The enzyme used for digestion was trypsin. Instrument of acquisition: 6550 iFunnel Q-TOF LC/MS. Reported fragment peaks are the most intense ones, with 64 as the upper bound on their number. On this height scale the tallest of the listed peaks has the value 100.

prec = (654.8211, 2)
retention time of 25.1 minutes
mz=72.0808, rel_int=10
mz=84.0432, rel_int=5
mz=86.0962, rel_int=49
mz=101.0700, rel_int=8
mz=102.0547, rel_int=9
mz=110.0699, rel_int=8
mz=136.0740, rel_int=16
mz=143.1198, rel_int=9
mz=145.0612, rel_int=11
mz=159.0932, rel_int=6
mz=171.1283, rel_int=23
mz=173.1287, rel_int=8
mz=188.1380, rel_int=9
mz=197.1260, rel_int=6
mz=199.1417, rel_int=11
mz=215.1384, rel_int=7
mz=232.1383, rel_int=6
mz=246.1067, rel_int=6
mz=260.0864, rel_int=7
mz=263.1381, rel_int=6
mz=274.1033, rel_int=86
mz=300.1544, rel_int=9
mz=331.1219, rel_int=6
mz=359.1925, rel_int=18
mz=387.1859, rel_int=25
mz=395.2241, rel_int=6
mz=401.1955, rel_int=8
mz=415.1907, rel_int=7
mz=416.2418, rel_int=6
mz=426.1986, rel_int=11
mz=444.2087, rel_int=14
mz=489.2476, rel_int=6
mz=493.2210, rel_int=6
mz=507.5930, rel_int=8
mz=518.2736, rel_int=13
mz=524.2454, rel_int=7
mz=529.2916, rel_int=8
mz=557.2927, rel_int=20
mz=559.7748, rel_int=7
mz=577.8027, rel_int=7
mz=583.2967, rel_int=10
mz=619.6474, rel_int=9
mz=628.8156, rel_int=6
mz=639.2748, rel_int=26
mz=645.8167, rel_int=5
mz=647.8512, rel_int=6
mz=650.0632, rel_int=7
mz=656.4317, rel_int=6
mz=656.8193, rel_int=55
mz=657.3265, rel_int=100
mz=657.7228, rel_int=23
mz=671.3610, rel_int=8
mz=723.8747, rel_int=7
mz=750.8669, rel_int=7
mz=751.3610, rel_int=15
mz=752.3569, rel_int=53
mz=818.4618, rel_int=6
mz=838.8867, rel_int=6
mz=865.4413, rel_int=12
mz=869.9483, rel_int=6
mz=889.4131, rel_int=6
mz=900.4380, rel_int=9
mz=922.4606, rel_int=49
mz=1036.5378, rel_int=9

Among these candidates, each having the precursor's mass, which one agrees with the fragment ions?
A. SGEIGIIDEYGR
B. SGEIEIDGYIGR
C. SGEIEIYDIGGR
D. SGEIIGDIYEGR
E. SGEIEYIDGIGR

Candidate A: SGEIGIIDEYGR. Series b and y, matched ions: 12 for A, 6 for B, 6 for C, 9 for D and 6 for E.

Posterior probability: 99%
Matched peaks:
| m/z | ion |
|---|---|
| 84.0432 | immonium E-H2O |
| 86.0962 | immonium L/I |
| 102.0547 | immonium E |
| 136.0740 | immonium Y |
| 145.0612 | b2 |
| 232.1383 | y2 |
| 246.1067 | a3 |
| 274.1033 | b3 |
| 300.1544 | GEI internal |
| 359.1925 | a4 |
| 387.1859 | b4 |
| 426.1986 | b5-H2O |
| 444.2087 | b5 |
| 518.2736 | y9++ |
| 524.2454 | y4 |
| 557.2927 | b6 |
| 639.2748 | y5 |
| 645.8167 | precursor-H2O++ |
| 752.3569 | y6 |
| 865.4413 | y7 |
| 922.4606 | y8 |